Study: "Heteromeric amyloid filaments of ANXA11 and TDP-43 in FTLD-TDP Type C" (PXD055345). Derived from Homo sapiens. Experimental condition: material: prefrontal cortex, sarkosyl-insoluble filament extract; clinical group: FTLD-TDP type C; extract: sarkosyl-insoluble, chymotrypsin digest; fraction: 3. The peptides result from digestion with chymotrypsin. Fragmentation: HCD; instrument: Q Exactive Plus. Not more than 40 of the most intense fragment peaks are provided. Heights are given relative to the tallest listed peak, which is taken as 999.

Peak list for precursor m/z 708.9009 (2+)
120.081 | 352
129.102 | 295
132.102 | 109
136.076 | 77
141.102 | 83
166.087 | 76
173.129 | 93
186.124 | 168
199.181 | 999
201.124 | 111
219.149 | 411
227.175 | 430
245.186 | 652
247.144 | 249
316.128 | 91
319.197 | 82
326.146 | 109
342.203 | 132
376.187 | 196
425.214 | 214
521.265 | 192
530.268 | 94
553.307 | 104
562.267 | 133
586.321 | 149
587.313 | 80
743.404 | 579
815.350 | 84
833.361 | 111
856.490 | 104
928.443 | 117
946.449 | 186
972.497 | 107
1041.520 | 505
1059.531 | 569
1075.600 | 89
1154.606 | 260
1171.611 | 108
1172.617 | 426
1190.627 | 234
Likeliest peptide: LIDSGTKEGASILL (99%)
Modifications: none
Monoisotopic mass: 1415.7872 Da
Precursor mass error: +0.1 ppm
Intensity explained: 55%
Backbone bonds with an ion: 6 of 13
Protein match: Methylmalonate-semialdehyde/malonate-semialdehyde dehydrogenase [acylating], mitochondrial (ALDH6A1, Q02252)
Position in protein: 370-383
Observed mass: 1415.787 Da
Specificity: one end was not made by the enzyme
Order not fixed by the main ion series: S4-A10
Fragment ions: [(132.10, "y(1)"), (173.13, "internal-SI-CO"), (199.18, "a(2)"), (201.12, "internal-SI"), (227.18, "b(2)"), (245.19, "y(2)"), (342.20, "b(3)"), (521.27, "b(11)-H2O^2"), (530.27, "b(11)^2"), (972.50, "b(10)"), (1041.52, "b(11)-H2O"), (1059.53, "b(11)"), (1075.60, "y(11)"), (1154.61, "b(12)-H2O"), (1172.62, "b(12)"), (1190.63, "y(12)")]